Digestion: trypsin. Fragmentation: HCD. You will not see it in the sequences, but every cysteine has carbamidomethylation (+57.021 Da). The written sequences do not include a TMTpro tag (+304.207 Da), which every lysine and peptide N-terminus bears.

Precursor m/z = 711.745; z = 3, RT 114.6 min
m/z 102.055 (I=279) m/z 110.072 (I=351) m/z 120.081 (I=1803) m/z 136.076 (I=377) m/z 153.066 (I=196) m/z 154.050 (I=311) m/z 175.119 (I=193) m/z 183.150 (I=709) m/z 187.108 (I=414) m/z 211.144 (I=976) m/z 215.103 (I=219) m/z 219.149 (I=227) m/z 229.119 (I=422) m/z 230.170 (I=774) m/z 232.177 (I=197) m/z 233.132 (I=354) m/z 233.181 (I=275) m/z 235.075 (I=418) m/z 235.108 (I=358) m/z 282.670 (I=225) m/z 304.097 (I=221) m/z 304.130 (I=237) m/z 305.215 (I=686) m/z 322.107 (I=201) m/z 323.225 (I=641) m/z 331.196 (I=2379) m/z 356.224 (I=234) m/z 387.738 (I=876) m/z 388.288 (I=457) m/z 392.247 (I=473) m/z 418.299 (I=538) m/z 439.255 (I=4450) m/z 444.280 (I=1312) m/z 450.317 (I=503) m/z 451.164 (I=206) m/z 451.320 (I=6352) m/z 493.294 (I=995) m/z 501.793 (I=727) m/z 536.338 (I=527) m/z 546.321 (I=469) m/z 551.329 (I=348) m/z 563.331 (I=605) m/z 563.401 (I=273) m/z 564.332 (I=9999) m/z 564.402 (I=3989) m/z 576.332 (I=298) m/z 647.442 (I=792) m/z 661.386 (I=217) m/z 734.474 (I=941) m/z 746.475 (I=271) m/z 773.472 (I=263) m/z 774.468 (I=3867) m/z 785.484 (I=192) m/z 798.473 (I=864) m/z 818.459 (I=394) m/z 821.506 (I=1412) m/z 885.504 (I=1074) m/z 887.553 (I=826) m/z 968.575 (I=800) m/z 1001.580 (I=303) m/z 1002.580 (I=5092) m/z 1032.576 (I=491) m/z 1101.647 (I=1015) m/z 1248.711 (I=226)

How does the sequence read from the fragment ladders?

Precursor record: m/z 711.745 | charge 3+ | neutral mass 2132.213 Da.

y ions, from the C-terminus, starting at water plus a proton (19.018):
y1 451.320: +432.302 = K(+304.21)
y2 564.402: +113.082 = L/I
y4 798.473: +234.071 = a gap (could be M(+15.99) + S, in either order)
y5 885.504: +87.031 = S
y6 1032.576: +147.072 = F
MH+ - last y ion: 1100.64 = residues left unassigned

Starting from a proton (1.007), the b series reads from the N-terminus:
b1 392.247: +391.240 = S with the terminal +304.21
b2 493.294: +101.047 = T
b3 564.332: +71.038 = A
b4 661.386: +97.054 = P
b5 774.468: +113.082 = L/I
b6 887.553: +113.085 = L/I
b7 1002.580: +115.027 = D
b8 1101.647: +99.067 = V
b9 1248.711: +147.064 = F

Partial sequence: STAPLLDVFS{234.071}LK. Leu and Ile weigh the same, so both are written L.

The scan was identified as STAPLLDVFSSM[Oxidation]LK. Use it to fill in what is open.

234.071: SM[Oxidation], 234.067 by calculation
Calculated mass 2132.205 Da; observed 2132.213 Da.

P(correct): 0.99
Fragment assignments: immonium F (120.081) | internal-PL-28 (183.150) | internal-DV-28 (187.108) | internal-PL (211.144) | internal-DV (215.103) | internal-LD (229.119) | internal-SM[Oxidation] (235.075) | internal-FS (235.108) | internal-SSM[Oxidation]-18 (304.097) | tag ion (305.215) | internal-SSM[Oxidation] (322.107) | y3^2 (356.224) | b1 (392.247) | internal-PLLD (439.255) | y1 (451.320) | b2 (493.294) | a3 (536.338) | b3-18 (546.321) | b3 (564.332) | y2 (564.402) | y3-64 (647.442) | b4 (661.386) | y4-64 (734.474) | a5 (746.475) | b5 (774.468) | y4 (798.473) | y5-64 (821.506) | y5 (885.504) | b6 (887.553) | y6-64 (968.575) | b7 (1002.580) | y6 (1032.576) | b8 (1101.647) | b9 (1248.711)